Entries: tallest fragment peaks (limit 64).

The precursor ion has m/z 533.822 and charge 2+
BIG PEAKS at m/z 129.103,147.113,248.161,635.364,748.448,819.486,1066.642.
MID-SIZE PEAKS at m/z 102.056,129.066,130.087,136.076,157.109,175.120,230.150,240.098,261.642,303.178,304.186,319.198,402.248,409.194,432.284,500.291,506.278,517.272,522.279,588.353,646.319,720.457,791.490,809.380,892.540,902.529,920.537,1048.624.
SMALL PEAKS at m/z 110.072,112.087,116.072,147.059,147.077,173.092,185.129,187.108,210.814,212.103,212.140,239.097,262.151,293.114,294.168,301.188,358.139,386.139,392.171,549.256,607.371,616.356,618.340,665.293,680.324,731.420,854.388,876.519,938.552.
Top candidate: RHDIILATK (prob. 99%)
PTMs: none | Formula: C47H83N15O13 | Calculated mass: 1065.6295 Da | Explained intensity: 73% | Cleavages seen: 7 of 8 | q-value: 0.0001 | Protein: Uncharacterized oxidoreductase YqkF (yqkF, P54569) | Protein positions: 68-76 | Protein's organism: Bacillus subtilis
Peak labels:
ion	m/z
y1	147.113
y2	248.161
y3	319.198
y4	432.284
b2	294.168
b3	409.194
b4	522.279
b4^2	261.642
b5	635.364
b6	748.448
b7	819.486
b8	920.537
y1-18	129.103
y1-17	130.087
y2-18	230.150
y3-18	301.188
b3-17	392.171
b5-17	618.340
b6-17	731.420
b8-18	902.529
a5	607.371
a6	720.457
a7	791.490
a8	892.540
parent	1066.642
internal-AT	173.092
internal-LA	185.129
H immonium	110.072
R-17 immonium	112.087

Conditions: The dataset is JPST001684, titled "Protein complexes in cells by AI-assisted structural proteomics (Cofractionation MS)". Organism of origin: Bacillus subtilis subsp. subtilis str. 168. Conditions of this sample: strain: 168. The digestion used trypsin. Instrument of acquisition: Q Exactive.